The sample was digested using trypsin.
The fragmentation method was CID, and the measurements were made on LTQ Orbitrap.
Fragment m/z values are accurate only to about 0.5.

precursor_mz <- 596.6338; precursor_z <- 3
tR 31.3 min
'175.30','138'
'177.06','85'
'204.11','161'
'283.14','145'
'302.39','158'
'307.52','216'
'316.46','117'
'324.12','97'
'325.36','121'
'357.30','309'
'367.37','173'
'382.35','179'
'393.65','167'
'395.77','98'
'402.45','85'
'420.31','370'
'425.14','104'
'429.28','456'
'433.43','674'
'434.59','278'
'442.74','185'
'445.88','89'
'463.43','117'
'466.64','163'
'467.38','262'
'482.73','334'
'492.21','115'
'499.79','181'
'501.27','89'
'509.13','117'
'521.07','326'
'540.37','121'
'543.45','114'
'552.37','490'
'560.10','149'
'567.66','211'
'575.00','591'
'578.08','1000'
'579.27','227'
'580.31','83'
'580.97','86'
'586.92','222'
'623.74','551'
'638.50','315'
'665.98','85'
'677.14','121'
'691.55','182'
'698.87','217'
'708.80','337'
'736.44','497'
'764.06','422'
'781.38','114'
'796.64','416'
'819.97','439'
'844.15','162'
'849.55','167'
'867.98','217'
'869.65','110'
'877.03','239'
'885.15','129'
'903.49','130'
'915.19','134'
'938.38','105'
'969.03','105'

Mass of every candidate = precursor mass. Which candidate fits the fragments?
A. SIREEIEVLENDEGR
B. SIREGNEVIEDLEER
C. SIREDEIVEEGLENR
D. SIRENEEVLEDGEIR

B (SIREGNEVIEDLEER). b and y ions matched to peaks: 5 for A, 12 for B, 2 for C and 3 for D.

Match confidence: 90%
Peak annotations: y1+ at 175.30, y3+ at 433.43, y6++ at 395.77, y7+ at 903.49, y10++ at 623.74, b3+ at 357.30, b5+ at 543.45, b7++ at 393.65, b9++ at 499.79